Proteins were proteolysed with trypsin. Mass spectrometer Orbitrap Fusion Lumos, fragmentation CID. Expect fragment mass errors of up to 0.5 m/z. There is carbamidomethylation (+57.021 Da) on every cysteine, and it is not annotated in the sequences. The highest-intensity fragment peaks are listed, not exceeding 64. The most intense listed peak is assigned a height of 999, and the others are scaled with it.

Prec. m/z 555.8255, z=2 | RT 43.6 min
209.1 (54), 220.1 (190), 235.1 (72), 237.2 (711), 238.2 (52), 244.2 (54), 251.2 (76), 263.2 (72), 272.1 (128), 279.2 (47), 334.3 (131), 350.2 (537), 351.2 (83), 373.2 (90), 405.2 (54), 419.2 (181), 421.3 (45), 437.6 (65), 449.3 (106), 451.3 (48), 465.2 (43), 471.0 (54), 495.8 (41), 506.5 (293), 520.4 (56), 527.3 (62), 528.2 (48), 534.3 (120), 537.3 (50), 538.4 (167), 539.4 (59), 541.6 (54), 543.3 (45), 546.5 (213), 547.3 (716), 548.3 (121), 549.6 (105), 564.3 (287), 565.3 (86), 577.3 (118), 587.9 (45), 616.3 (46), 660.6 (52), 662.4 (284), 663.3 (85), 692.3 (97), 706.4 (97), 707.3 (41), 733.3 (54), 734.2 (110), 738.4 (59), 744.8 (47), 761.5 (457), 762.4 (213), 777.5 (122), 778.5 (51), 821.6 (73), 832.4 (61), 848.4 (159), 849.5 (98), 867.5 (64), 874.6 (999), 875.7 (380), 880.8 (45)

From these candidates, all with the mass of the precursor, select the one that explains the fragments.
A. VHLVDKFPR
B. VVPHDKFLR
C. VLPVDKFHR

A fits best. Counting the matched b and y ions gives 13 for A, 2 for B and 3 for C.

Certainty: 99%
Annotated peaks:
m/z 874.6: y7
m/z 547.3: y4
m/z 237.2: b2
m/z 350.2: b3
m/z 761.5: y6
m/z 875.7: y7 isotope
m/z 506.5: y8^2
m/z 564.3: b5
m/z 662.4: y5
m/z 762.4: y6 isotope
m/z 419.2: y3
m/z 272.1: y2
m/z 548.3: y4 isotope
m/z 449.3: b4
m/z 692.3: b6
m/z 565.3: b5 isotope
m/z 663.3: y5 isotope
m/z 351.2: b3 isotope
m/z 209.1: a2
m/z 421.3: a4